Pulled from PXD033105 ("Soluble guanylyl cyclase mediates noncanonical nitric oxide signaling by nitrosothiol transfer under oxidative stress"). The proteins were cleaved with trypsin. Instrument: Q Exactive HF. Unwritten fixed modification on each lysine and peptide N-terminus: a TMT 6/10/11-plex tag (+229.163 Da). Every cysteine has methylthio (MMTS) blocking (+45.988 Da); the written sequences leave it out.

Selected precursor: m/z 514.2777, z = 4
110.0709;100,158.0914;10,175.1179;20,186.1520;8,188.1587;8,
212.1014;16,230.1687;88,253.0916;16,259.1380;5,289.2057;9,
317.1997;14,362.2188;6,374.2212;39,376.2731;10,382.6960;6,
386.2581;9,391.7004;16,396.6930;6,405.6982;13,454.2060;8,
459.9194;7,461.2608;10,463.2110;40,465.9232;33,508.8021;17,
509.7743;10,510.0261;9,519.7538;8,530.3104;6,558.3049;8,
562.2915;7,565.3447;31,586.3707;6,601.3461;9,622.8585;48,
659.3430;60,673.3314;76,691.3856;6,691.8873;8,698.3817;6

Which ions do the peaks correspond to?
110.0709 = imm. H, 230.1687 = intact tag, 673.3314 = b5, 659.3430 = y6, 622.8585 = y9 2+, 463.2110 = b7 2+, 374.2212 = b2, 465.9232 = b9 3+, 565.3447 = y8 2+, 175.1179 = y1, 508.8021 = y7 2+, 212.1014 = int. PN, 253.0916 = int. DH, 317.1997 = b1, 405.6982 = b6 2+, 158.0914 = y1-NH3, 509.7743 = prec-H2O 4+, 461.2608 = y10 3+, 510.0261 = prec-NH3 4+, 289.2057 = a1, 454.2060 = b7-H2O 2+, 691.8873 = y10 2+ M+1, 519.7538 = b8 2+, 558.3049 = b4, 562.2915 = y5, 530.3104 = a4, 698.3817 = b9 2+, 586.3707 = int. DLK, 691.3856 = y10 2+, 396.6930 = b6-H2O 2+, 259.1380 = y2-NH3

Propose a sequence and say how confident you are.
SGPSDHDLKPNATTR
ID confidence: confident, 99%

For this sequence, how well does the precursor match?
The calculated m/z equals 514.2812; accordingly, the error equals -6.9 ppm.

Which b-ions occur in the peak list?
b1, b2, b4, b5, b6, b7, b8 and b9.

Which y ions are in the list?
y1, y5, y6, y7, y8, y9 and y10.

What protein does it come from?
Phosphatidylinositol 3-kinase catalytic subunit type 3 (Pik3c3, Q6PF93, Mus musculus), residues 279 to 293 (shared; other genes: 1).